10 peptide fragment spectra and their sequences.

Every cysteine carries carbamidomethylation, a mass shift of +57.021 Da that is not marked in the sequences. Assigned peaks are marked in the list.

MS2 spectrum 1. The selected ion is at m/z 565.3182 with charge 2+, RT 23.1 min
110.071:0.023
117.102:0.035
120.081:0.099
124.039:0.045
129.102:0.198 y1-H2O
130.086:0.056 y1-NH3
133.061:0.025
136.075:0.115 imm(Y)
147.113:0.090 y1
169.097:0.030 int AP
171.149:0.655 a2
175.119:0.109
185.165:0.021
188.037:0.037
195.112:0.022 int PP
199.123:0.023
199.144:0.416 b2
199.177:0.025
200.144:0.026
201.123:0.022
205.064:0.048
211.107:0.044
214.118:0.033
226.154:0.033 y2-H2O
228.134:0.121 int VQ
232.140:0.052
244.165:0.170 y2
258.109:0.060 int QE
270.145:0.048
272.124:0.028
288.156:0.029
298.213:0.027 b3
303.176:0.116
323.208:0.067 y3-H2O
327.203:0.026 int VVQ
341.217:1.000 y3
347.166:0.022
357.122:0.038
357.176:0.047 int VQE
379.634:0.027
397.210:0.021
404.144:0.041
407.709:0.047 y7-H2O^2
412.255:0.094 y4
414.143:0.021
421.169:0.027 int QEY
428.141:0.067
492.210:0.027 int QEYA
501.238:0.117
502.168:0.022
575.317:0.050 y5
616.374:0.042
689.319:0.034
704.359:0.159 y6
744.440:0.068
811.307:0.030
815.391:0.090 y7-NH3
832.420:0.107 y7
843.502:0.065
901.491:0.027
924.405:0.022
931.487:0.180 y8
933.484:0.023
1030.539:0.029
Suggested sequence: VVVQEYAPPK
Probability correct: 0.99
Runners-up: none

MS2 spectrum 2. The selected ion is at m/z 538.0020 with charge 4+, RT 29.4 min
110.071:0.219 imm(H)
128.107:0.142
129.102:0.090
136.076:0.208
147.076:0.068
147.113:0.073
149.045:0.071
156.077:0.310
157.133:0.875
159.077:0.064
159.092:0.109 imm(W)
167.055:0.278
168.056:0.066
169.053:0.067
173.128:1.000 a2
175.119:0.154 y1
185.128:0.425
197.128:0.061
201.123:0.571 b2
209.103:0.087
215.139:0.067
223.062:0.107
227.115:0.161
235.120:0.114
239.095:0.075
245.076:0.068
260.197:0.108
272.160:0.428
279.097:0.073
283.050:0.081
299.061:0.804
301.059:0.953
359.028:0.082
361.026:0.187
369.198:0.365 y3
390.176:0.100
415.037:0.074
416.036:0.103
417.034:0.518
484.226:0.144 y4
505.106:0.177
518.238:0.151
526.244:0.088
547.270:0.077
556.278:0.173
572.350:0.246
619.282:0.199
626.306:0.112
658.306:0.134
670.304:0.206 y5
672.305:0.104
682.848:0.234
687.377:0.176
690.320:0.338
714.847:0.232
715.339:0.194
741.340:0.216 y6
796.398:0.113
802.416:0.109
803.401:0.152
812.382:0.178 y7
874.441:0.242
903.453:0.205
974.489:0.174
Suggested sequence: VTGTPHSWVDEQAAWDHGR
Probability correct: 0.90
Runners-up: none

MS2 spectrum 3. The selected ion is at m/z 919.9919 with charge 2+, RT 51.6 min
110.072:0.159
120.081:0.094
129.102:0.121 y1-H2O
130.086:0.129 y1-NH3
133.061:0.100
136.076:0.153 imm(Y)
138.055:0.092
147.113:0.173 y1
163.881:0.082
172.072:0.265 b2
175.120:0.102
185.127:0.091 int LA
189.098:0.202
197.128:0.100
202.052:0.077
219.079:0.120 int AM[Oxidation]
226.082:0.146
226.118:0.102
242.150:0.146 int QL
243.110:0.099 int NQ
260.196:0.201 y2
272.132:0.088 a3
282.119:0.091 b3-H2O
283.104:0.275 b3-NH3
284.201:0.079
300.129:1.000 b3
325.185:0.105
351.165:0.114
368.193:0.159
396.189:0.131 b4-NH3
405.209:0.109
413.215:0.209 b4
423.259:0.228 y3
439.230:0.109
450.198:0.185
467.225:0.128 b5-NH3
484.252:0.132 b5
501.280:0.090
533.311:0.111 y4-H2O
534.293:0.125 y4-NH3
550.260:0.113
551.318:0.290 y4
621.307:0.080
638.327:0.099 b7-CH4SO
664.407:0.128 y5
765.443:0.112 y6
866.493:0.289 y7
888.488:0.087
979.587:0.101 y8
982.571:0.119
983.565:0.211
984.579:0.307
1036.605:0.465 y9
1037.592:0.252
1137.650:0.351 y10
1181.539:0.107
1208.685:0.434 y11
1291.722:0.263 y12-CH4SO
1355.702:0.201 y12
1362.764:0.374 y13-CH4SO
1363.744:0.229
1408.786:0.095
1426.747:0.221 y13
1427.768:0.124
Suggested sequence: GNQLAM[Oxidation]ATGLTTLQYLK
Probability correct: 0.99
Runners-up: none

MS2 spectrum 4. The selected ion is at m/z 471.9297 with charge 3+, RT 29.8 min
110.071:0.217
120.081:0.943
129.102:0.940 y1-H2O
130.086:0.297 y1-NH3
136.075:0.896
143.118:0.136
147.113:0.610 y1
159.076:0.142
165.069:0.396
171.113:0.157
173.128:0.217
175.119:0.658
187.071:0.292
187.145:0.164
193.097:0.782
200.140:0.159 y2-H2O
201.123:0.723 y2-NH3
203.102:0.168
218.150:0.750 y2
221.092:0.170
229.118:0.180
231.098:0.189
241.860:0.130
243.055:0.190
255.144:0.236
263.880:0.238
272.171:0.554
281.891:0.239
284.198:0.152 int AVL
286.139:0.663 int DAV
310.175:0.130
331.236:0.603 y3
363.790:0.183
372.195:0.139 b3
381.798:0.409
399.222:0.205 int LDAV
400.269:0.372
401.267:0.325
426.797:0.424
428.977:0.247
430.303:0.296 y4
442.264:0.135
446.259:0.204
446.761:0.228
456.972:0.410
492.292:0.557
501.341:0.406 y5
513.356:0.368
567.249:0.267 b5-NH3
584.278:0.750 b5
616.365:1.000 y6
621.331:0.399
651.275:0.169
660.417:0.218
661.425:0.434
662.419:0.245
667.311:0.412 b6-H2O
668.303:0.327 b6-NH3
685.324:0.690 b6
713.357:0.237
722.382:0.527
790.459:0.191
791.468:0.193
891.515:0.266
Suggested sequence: NTRPDTLDAVLAK
Probability correct: 0.99
Runners-up: none

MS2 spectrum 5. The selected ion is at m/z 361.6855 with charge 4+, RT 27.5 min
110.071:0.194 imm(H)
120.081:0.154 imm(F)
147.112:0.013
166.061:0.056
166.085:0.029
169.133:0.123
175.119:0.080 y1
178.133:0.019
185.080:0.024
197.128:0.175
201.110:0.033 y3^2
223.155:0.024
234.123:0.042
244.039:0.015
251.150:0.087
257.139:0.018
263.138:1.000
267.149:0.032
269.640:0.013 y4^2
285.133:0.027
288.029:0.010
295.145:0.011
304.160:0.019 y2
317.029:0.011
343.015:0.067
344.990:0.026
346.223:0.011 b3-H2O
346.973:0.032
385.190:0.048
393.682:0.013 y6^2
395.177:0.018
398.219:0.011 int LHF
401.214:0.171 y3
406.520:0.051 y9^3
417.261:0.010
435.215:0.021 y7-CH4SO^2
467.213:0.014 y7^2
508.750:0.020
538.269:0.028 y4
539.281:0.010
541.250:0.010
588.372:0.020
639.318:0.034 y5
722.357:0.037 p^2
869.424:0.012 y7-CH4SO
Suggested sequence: LLHFFM[Oxidation]THPER
Probability correct: 0.99
Runners-up: none

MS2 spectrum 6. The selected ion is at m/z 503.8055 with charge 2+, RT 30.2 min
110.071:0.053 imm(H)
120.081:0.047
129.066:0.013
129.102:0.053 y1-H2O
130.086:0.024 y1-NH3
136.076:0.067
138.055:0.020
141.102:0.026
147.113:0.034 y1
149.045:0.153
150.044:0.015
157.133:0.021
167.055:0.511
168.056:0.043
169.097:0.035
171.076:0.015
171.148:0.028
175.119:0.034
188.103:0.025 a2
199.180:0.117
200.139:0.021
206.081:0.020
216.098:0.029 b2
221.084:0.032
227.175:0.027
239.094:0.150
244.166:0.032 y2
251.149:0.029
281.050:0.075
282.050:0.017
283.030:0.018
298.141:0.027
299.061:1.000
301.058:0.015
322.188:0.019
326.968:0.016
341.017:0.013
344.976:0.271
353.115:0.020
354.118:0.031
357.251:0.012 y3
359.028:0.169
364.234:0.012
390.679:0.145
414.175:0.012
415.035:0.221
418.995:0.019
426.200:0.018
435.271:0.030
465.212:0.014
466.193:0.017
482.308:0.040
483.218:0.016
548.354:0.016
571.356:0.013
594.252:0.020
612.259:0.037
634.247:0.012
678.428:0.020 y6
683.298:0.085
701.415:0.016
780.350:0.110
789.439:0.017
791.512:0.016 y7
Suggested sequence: NTLALHLPK
Probability correct: 0.90
Runners-up: none

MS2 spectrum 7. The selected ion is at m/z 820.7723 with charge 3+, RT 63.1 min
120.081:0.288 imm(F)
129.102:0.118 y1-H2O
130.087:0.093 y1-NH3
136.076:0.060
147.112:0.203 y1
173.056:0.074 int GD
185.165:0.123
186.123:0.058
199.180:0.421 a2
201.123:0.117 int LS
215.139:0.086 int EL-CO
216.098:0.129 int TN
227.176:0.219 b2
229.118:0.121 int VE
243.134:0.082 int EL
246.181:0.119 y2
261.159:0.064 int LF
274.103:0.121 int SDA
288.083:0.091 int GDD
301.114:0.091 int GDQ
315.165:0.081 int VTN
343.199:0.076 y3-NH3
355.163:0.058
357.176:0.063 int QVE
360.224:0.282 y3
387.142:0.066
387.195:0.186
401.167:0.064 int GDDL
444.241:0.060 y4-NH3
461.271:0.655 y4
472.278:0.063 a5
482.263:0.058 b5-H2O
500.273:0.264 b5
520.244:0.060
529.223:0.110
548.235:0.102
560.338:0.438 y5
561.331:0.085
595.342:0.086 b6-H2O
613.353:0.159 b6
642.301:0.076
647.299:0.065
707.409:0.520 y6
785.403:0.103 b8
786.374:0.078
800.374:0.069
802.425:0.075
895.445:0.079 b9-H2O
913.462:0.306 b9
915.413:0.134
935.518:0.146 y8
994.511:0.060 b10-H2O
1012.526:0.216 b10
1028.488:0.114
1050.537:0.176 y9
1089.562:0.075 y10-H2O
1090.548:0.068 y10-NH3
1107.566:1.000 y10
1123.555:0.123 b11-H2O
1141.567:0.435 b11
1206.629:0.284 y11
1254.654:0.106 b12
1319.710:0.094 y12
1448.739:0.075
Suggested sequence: ILSDALGDQVELVGDDLFVTNVK
Probability correct: 0.99
Runners-up: none

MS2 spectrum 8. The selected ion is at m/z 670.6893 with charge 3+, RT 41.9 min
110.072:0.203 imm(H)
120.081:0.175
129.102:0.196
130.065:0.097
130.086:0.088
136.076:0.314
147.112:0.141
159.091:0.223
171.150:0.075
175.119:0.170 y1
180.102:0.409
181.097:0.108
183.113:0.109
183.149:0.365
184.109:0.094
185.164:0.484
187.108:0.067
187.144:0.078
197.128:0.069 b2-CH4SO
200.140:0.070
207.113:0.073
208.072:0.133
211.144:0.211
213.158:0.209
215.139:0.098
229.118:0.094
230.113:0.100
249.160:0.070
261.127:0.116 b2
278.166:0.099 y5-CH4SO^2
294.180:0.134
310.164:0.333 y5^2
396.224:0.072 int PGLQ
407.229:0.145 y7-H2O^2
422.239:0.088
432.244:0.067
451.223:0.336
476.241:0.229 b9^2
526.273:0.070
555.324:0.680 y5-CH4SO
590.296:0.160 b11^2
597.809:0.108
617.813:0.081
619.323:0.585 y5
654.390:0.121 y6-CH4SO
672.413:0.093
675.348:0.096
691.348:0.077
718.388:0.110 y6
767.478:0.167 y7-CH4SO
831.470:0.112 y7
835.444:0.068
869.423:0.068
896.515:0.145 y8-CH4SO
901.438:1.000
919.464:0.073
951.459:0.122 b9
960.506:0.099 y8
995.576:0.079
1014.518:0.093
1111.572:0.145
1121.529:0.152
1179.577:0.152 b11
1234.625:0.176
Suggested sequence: LM[Oxidation]ASHPGLQVELVPM[Oxidation]VTR
Probability correct: 0.90
Runners-up: none

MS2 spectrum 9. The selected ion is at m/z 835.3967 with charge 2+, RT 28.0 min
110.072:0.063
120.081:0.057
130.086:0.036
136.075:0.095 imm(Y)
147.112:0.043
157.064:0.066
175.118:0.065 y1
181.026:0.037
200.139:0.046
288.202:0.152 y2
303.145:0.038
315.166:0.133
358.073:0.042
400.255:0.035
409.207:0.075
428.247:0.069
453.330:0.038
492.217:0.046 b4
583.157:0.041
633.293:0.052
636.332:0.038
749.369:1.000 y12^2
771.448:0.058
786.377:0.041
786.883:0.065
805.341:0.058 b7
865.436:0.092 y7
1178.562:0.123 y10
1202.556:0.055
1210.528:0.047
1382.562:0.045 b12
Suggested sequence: GDYRPTDVEYGELR
Probability correct: 0.90
Runners-up: none

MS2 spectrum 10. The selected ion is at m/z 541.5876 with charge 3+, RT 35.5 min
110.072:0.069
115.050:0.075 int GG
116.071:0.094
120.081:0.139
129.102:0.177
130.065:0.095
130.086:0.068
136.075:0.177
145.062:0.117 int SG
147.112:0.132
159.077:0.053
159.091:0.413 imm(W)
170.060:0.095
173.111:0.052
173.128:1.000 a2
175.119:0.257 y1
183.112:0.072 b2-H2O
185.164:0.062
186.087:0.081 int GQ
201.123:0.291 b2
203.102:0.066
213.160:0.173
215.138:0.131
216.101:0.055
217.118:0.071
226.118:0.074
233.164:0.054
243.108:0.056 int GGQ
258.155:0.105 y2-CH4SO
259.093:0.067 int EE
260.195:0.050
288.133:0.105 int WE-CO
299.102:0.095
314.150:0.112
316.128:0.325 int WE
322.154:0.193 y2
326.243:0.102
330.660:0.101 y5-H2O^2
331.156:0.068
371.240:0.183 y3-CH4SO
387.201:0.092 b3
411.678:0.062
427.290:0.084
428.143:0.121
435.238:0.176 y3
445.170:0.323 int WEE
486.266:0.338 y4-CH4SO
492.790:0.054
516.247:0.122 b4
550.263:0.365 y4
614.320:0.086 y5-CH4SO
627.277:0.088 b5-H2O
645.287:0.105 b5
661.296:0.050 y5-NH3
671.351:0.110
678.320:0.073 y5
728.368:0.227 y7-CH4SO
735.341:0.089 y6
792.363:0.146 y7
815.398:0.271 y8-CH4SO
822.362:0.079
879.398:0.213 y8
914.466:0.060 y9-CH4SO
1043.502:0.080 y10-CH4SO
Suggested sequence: TVWEEVSGGQDIM[Oxidation]R
Probability correct: 0.99
Runners-up: none

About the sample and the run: The proteins had been digested by trypsin. These are HCD spectra acquired on Q Exactive.